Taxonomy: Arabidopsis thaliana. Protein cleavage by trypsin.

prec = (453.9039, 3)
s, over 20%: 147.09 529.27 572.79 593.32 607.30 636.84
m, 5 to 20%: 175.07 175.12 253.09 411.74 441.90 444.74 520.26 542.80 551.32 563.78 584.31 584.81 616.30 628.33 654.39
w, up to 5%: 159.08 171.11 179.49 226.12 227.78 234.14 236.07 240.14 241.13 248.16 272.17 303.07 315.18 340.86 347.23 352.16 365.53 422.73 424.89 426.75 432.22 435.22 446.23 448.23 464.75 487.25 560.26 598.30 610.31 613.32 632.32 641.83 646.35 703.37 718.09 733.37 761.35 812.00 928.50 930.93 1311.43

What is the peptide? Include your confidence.
SSTRPQGN[+0.9840]RLDK
Estimated confidence: 95%
Other candidates: none close

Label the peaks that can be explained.
| m/z | ion |
|---|---|
| 646.35 | y5+ |
| 703.37 | y6+ +G |
| 464.75 | y8++ +PQ |
| 542.80 | y9++ +R |
| 593.32 | y10++ +T |
| 636.84 | y11++ +S |
| 424.89 | y11+++ |
| 175.07 | b2+ +SS |
| 432.22 | b4+ +TR |
| 529.27 | b5+ +P |
| 607.30 | b11++ |
| 584.31 | y10-H2O++ |
| 584.81 | y10-NH3++ |
| 628.33 | y11-NH3++ |
| 448.23 | prec-NH3+++ |
| 226.12 | internal PQ |